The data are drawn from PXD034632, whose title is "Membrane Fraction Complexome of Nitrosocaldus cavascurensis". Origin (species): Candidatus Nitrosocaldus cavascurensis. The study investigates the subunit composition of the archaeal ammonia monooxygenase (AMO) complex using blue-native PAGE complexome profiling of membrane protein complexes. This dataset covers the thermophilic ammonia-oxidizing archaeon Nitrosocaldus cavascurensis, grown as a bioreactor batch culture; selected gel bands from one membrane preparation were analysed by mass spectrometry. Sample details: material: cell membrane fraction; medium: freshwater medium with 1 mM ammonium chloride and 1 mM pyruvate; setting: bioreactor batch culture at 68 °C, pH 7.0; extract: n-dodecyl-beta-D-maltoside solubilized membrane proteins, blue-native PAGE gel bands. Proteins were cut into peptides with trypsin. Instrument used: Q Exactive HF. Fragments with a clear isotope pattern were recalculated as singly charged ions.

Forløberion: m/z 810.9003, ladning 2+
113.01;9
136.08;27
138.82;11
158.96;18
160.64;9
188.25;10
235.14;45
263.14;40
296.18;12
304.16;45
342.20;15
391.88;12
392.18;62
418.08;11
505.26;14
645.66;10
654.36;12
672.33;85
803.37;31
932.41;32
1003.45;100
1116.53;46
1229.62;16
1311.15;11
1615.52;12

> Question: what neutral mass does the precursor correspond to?
From (m/z − 1.00728) × 2 we get 1619.786 Da.

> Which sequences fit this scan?
YVELLAEMPGVDER
P(correct): 0.99
Other contenders: none

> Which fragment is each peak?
[(1003.45, "y9"), (672.33, "y6"), (392.18, "b3"), (1116.53, "y10"), (304.16, "y2"), (235.14, "a2"), (263.14, "b2"), (932.41, "y8"), (803.37, "y7"), (136.08, "imm. Y"), (1229.62, "y11"), (342.20, "int(VEL)"), (505.26, "b4")]